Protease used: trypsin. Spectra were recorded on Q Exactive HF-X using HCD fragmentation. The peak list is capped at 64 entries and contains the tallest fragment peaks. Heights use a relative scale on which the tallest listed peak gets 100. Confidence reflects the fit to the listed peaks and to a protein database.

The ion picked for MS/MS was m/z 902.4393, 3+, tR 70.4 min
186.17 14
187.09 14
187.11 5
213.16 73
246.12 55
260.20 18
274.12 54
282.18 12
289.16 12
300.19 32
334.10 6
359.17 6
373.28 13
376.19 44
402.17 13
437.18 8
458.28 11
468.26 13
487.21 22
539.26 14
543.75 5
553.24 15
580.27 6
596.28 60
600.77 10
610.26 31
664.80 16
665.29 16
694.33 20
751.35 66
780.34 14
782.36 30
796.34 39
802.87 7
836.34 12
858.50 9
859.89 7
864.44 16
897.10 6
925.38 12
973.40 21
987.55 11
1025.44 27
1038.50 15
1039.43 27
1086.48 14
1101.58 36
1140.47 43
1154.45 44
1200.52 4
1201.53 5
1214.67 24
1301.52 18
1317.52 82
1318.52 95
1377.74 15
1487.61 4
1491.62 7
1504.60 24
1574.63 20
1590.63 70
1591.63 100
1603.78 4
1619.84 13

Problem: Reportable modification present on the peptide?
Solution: Yes (acetylation on the N-terminus).

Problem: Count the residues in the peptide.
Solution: It contains 22 residues.

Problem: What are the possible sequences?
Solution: (ac)-GESDKYNHINQYLNENEEILLK 99%

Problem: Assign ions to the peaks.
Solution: y2 at 260.20, y3 at 373.28, b8^2+ at 487.21, b9^2+ at 543.75, b10^2+ at 600.77, b11^2+ at 664.80, b13^2+ at 802.87, b7 at 836.34, y7 at 858.50, b14^2+ at 859.89, b8 at 973.40, y8 at 987.55, b9 at 1086.48, y9 at 1101.58, b10 at 1200.52, b10 iso1 at 1201.53, y10 at 1214.67, y11 at 1377.74, y13 at 1619.84